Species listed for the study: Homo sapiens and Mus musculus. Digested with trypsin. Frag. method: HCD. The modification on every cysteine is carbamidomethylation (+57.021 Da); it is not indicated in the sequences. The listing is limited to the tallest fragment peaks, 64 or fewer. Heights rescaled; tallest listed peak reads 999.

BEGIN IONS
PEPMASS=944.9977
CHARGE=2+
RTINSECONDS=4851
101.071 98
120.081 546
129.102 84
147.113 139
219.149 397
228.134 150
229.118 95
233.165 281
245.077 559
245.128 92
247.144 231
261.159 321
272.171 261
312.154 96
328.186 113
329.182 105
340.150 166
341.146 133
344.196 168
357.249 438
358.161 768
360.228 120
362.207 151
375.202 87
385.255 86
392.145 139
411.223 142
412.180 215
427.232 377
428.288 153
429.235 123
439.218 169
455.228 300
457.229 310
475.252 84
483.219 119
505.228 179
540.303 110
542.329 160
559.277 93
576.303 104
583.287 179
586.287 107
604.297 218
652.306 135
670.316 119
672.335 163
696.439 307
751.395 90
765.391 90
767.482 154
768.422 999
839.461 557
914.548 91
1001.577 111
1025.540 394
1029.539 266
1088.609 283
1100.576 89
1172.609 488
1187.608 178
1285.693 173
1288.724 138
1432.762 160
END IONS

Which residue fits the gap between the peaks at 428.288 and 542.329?
Spacing 114.041 -> asparagine (N), residue mass 114.043.

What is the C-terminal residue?
Residue: lysine (K).

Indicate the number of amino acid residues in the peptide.
Number of residues: 16.

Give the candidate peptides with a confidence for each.
EDLVFIFWAPENAPLK [near certain, 99%]

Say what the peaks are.
y_7 768.422 | b_3 358.161 | b_2 245.077 | y_8 839.461 | F immonium 120.081 | y_10 1172.609 | y_3 357.249 | VF-28 internal 219.149 | y_9 1025.540 | FI internal 261.159 | b_4 457.229 | FI-28 internal 233.165 | VF internal 247.144 | b_5 604.297 | APEN internal 412.180 | y_11 1285.693 | b_4-18 439.218 | b_3-18 340.150 | y_5 542.329 | y_12 1432.762 | y_4 428.288 | y_1 147.113 | PEN internal 341.146 | a_4 429.235 | LVF internal 360.228 | DLV internal 328.186 | b_5-18 586.287 | a_5 576.303 | DL internal 229.118 | y_7-17 751.395 | DLVF internal 475.252 | y_1-18 129.102

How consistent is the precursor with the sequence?
From the calculated m/z, 944.9958, an error of +2.0 ppm follows.

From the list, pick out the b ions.
b2, b3, b4 and b5.